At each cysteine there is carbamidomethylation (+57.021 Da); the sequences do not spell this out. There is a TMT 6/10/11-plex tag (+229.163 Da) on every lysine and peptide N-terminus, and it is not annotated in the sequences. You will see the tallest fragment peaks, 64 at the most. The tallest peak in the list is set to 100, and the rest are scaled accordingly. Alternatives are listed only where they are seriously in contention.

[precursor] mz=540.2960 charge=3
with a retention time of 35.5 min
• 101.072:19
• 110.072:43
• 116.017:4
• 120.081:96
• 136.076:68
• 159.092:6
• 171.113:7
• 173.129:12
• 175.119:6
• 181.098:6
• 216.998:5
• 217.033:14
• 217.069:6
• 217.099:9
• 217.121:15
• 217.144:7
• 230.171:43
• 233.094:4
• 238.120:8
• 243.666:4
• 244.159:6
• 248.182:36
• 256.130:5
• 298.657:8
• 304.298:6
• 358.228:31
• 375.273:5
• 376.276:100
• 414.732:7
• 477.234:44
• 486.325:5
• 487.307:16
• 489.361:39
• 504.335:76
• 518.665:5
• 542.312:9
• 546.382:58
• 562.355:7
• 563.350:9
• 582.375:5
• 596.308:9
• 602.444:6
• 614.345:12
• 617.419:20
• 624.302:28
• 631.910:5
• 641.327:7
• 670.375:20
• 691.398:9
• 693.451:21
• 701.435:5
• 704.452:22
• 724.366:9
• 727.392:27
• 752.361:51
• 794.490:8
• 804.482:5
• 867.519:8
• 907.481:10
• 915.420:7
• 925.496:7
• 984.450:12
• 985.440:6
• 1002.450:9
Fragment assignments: [(376.276, "y1"), (504.335, "y2"), (617.419, "y3"), (704.452, "y4"), (867.519, "y5"), (477.234, "b2"), (624.302, "b3"), (752.361, "b4"), (915.420, "b5"), (1002.450, "b6"), (486.325, "y2-H2O"), (487.307, "y2-NH3"), (244.159, "y2-NH3++"), (984.450, "b6-H2O"), (596.308, "a3"), (724.366, "a4"), (101.072, "immonium Q"), (120.081, "immonium F"), (136.076, "immonium Y"), (230.171, "tag ion")]
Best candidate: SCFQYSIQK
Certainty: 99%
Runners-up: none
Modifications: only the fixed ones
Theoretical neutral mass: 1617.8591 Da
Precursor error: +4.4 ppm
Protein match: Isocitrate dehydrogenase [NADP], mitochondrial (Idh2, P56574)
Protein positions: 234-242
Species: Rattus norvegicus
Observed mass: 1617.866 Da

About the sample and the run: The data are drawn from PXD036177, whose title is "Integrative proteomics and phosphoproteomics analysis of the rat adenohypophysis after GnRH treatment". The specimen is from Rattus norvegicus. Recorded for this sample: material: adenohypophysis; multiplexed conditions: negative control and GnRH (gonadorelin) treated. The peptides result from digestion with trypsin. Mass spectrometer: Q Exactive HF. Fragmentation method: HCD.